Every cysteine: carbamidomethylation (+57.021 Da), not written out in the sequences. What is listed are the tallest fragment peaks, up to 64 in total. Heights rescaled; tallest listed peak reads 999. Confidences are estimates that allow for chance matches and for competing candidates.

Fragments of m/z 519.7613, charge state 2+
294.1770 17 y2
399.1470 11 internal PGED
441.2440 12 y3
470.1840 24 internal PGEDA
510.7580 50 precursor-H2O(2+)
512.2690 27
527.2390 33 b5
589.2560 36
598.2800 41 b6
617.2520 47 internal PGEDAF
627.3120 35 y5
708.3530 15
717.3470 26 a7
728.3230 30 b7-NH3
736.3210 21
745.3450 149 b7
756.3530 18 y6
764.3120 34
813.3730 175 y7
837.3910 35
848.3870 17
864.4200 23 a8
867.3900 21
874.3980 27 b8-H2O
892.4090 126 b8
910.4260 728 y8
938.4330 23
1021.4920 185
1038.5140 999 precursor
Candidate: KPGEDAFFK (0.99)
Modified residues: none
Formula: C49H71N11O14
Error: -9.8 ppm
Share of listed intensity explained: 86%
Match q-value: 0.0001
Protein match: 60S ribosomal protein L6 (PDIGIT_LOCUS1943, A0A9W4U5S3)
Protein positions: 136-144
Organism: Periconia digitata
Observed mass: 1037.508 Da
Order not shown by the fragments: none

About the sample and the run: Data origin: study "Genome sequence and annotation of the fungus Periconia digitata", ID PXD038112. The sample material stems from Periconia digitata. Conditions of this sample: strain: Y3 (CNCM I-4278); material: mycelium. Proteins were digested with trypsin. The measurements were made on timsTOF Pro.